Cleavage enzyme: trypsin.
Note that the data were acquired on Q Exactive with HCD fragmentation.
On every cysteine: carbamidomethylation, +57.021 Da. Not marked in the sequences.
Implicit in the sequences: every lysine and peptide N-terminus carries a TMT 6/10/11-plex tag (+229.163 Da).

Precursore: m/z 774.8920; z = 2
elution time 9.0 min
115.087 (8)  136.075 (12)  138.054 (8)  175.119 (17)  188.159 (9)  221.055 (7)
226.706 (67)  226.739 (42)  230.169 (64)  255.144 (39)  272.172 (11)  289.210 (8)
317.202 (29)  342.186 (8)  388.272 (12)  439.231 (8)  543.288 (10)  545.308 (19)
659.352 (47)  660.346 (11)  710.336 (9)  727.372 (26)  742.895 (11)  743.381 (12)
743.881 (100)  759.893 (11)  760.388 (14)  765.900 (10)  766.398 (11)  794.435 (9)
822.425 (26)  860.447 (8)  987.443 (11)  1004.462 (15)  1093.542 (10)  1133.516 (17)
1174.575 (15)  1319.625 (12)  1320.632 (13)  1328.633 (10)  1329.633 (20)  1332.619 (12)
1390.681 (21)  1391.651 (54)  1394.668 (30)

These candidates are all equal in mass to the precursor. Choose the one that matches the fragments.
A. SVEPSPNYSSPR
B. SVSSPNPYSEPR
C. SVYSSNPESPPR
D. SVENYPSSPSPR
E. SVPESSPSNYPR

Candidate D, SVENYPSSPSPR.

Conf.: almost certain, 99%
Ion assignments: y_1+ +R 175.119 | y_2+ +P 272.172 | y_5+ +SPS 543.288 | y_7+ +PS 727.372 | y_9+ +NY 1004.462 | y_10+ +E 1133.516 | b_1+ +S 317.202 | b_3+ +VE 545.308 | b_4+ +N 659.352 | b_5+ +Y 822.425 | b_8+ +PSS 1093.542 | y_2-NH3+ 255.144 | y_4-NH3+ 439.231 | y_7-NH3+ 710.336 | y_9-NH3+ 987.443 | a_1+ 289.210 | a_2+ 388.272 | parent-H2O++ 765.900 | parent-NH3++ 766.398 | imm. Y 136.075 | tag ion 230.169 | b_4+ isotope 660.346